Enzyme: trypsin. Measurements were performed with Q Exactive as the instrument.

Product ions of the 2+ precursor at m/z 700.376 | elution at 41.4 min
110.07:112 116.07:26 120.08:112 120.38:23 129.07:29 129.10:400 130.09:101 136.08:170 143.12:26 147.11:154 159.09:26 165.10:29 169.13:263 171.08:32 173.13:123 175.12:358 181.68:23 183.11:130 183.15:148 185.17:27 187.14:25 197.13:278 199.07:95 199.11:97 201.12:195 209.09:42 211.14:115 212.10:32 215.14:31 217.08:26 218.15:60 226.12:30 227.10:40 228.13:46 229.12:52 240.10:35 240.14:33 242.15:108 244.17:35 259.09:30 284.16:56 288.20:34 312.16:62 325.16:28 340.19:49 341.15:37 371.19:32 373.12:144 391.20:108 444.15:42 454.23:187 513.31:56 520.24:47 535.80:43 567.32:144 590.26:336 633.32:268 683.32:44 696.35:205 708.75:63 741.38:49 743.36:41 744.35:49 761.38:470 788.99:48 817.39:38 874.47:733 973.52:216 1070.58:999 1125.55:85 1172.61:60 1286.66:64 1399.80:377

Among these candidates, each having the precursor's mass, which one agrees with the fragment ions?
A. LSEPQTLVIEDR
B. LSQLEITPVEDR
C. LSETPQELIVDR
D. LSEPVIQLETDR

Answer: D
Matches among the b and y ions: 6 for A, 3 for B, 5 for C and 11 for D.

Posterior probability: 99%
Fragment annotation:
175.12	y1
391.20	y3
520.24	y4
633.32	y5
761.38	y6
874.47	y7
973.52	y8
1070.58	y9
535.80	y9++
1286.66	y11
201.12	b2
743.36	y6-H2O
744.35	y6-NH3
183.11	b2-H2O
312.16	b3-H2O
173.13	a2
169.13	int(PV-CO)
197.13	int(PV)
199.07	int(SE-H2O)
199.11	int(EP-CO)
209.09	int(EP-H2O)
217.08	int(SE)
227.10	int(EP)
242.15	int(IQ)
371.19	int(QLE)